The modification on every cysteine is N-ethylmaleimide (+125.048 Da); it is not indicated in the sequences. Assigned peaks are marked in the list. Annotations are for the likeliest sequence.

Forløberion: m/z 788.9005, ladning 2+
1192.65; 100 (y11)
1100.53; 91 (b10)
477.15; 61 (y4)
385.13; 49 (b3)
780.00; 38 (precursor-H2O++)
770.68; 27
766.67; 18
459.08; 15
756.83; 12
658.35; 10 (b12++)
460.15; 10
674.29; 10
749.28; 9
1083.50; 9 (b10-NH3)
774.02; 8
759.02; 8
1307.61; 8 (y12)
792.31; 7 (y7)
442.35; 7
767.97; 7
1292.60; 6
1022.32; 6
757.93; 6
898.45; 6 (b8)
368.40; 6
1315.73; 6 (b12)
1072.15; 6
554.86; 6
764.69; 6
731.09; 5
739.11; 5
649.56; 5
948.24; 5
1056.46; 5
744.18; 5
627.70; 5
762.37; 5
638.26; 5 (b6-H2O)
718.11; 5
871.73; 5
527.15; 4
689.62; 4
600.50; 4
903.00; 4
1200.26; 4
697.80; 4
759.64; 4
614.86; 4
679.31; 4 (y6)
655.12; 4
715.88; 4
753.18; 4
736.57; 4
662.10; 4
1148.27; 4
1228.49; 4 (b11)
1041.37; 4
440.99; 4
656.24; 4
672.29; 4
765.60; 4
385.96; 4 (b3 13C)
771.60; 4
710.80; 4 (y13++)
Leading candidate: RIDGITELSDQSSR, 99%
PTMs: none
Share of listed intensity explained: 57%
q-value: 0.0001
Observed mass: 1575.786 Da

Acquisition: Proteins were digested with trypsin. These are CID spectra acquired on Orbitrap Fusion Lumos. Fragment tolerance: 0.5 m/z.